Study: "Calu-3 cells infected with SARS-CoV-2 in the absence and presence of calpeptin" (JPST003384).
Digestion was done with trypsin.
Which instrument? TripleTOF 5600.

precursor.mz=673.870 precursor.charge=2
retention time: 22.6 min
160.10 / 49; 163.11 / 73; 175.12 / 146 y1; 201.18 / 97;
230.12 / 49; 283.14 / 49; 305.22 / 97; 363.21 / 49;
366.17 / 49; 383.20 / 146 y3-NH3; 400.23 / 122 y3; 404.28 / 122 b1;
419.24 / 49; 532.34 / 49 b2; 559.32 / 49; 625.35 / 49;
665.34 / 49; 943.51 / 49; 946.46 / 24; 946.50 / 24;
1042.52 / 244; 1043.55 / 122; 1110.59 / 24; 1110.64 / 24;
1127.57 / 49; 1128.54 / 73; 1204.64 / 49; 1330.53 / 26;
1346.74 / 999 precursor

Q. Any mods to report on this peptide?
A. Yes: an iTRAQ 8-plex tag on the N-terminus.

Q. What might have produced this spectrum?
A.
* (+304.21)-VQGETQPQR, 0.95

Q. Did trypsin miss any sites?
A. There are none.

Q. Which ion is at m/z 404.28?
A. m/z 404.28 = b1; the first residue (V), charge 1+.